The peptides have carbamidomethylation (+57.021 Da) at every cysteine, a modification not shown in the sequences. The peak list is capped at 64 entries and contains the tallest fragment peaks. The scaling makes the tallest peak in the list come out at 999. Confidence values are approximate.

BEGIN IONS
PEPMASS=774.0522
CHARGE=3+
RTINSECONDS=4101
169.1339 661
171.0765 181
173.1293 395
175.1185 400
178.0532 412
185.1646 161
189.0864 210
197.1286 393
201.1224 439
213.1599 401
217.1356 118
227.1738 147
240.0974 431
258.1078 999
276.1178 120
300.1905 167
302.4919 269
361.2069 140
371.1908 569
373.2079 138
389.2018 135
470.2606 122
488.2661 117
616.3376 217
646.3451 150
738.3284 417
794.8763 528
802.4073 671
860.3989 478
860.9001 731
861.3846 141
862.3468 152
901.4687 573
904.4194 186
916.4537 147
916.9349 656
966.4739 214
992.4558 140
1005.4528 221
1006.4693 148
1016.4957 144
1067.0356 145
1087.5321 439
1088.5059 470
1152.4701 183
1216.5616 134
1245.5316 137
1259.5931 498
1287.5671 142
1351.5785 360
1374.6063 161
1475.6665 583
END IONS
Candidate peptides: {"STSIVIMLTDGDAN[Deamidated]VGESRPEK": "99%"}
Molecular formula: C96H162N26O38S | Monoisotopic mass: 2319.1264 Da | Precursor mass error: +3.6 ppm | Share of listed intensity explained: 65% | Backbone bonds with an ion: 15 of 21 | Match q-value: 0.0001 | Organism: Homo sapiens | Precursor neutral mass: 2319.135 Da
Labelled peaks: {"y3": 373.21, "y5": 616.34, "y7": 802.41, "y8": 901.47, "y9": 1016.50, "y10": 1087.53, "y12": 1259.59, "y13": 1374.61, "y14": 1475.67, "y14++": 738.33, "y15++": 794.88, "y16++": 860.40, "y17++": 916.93, "y18++": 966.47, "b2": 189.09, "b3": 276.12, "b4": 389.20, "b5": 488.27, "b2-H2O": 171.08, "b3-H2O": 258.11, "b4-H2O": 371.19, "b5-H2O": 470.26, "a4": 361.21, "internal-SI-CO": 173.13, "internal-IV-CO": 185.16, "internal-SI": 201.12, "internal-IV": 213.16, "internal-SIV": 300.19, "y16++ isotope": 860.90}

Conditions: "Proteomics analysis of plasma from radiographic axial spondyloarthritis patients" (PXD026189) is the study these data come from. Species of origin: Homo sapiens. Plasma proteomics of biologic-naive axial spondyloarthritis patients before and during treatment with the TNF inhibitor adalimumab, sampled at baseline, day 3-5, week 2 and week 14. Patients were classified as responders or non-responders by ASAS20 at week 14 to find markers of treatment effect and response. Recorded for this sample: material: depleted plasma; treatment: adalimumab; clinical group: axial spondyloarthritis, responder. Cleaved with trypsin. The peptides were measured on Q Exactive HF.